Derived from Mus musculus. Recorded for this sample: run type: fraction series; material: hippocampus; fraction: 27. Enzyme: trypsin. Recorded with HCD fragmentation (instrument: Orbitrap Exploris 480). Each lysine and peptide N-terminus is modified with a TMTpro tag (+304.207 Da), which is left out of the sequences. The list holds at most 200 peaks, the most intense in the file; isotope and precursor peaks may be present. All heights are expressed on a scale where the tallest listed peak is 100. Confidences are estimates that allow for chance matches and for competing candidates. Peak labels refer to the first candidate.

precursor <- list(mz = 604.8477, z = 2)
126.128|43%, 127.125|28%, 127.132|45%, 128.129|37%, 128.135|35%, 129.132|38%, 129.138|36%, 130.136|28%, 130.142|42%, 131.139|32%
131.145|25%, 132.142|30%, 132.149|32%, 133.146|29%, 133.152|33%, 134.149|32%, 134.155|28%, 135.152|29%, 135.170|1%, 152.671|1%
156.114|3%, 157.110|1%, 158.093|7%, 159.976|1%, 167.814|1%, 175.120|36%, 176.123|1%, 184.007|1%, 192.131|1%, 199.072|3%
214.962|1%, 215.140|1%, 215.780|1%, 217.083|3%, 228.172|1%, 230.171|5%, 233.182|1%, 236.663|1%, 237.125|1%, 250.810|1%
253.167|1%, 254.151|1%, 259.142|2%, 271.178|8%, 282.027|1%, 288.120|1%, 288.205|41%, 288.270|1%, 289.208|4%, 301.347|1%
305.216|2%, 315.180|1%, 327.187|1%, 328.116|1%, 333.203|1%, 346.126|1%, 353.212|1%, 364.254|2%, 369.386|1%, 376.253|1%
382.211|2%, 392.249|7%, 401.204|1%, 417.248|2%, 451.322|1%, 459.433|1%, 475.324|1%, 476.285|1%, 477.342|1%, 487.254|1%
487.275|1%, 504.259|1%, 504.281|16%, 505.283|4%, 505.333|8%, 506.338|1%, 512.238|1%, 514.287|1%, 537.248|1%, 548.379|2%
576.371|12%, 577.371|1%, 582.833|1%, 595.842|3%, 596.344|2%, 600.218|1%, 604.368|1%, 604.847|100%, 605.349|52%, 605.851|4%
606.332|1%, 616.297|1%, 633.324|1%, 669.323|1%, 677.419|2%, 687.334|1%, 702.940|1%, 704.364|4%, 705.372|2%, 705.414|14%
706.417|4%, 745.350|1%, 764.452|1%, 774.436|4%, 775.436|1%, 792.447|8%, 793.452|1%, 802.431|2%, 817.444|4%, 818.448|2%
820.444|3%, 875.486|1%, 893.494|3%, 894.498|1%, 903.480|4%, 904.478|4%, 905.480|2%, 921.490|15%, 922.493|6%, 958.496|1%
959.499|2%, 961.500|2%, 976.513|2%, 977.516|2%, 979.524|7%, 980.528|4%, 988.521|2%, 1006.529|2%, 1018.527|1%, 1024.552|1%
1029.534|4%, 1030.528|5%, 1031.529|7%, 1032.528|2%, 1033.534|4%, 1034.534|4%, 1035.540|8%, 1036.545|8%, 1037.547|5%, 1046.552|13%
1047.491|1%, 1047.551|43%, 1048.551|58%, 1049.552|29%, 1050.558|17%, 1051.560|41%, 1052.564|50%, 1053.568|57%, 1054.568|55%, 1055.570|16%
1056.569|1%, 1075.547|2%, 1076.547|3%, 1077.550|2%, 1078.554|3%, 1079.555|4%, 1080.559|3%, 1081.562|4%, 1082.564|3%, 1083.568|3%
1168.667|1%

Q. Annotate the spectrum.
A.
* 175.120 = y(1) +R
* 288.205 = y(2) +L
* 417.248 = y(3) +E
* 504.281 = y(4) +S
* 633.324 = y(5) +E
* 704.364 = y(6) +A
* 817.444 = y(7) +L
* 392.249 = b(1) +S
* 505.333 = b(2) +L
* 576.371 = b(3) +A
* 705.414 = b(4) +E
* 792.447 = b(5) +S
* 921.490 = b(6) +E
* 157.110 = y(1)-H2O
* 158.093 = y(1)-NH3
* 271.178 = y(2)-NH3
* 487.254 = y(4)-NH3
* 616.297 = y(5)-NH3
* 687.334 = y(6)-NH3
* 774.436 = b(5)-H2O
* 903.480 = b(6)-H2O
* 364.254 = a(1)
* 477.342 = a(2)
* 548.379 = a(3)
* 677.419 = a(4)
* 764.452 = a(5)
* 893.494 = a(6)
* 595.842 = prec-H2O++
* 604.847 = prec++
* 288.120 = int AES
* 328.116 = int ESE-H2O
* 346.126 = int ESE
* 401.204 = int LAES
* 305.216 = intact tag
* 126.128 = reporter ion
* 127.125 = reporter ion
* 127.132 = reporter ion
* 128.129 = reporter ion
* 128.135 = reporter ion
* 129.132 = reporter ion
* 129.138 = reporter ion
* 130.136 = reporter ion
* 130.142 = reporter ion
* 131.139 = reporter ion
* 131.145 = reporter ion
* 132.142 = reporter ion
* 132.149 = reporter ion
* 133.146 = reporter ion
* 133.152 = reporter ion
* 134.149 = reporter ion
* 134.155 = reporter ion
* 135.152 = reporter ion
* 176.123 = y(1) iso1
* 289.208 = y(2) iso1
* 505.283 = y(4) iso1
* 506.338 = b(2) iso1
* 577.371 = b(3) iso1
* 596.344 = prec-H2O++ iso1
* 605.349 = prec++ iso1
* 605.851 = prec++ iso2
* 705.372 = y(6) iso1
* 706.417 = b(4) iso1
* 775.436 = b(5)-H2O iso1
* 793.452 = b(5) iso1
* 818.448 = y(7) iso1
* 894.498 = a(6) iso1
* 904.478 = b(6)-H2O iso1
* 905.480 = b(6)-H2O iso2
* 922.493 = b(6) iso1

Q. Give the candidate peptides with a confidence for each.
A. SLAESELR (0.99)

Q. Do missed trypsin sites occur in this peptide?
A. Zero missed sites.

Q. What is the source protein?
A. AMP deaminase 2 (Ampd2, Q9DBT5), residues 79 to 86.

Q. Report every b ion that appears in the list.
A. b1, b2, b3, b4, b5 and b6.

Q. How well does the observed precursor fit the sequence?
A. By calculation the m/z is 604.8439, which means an error of +6.2 ppm.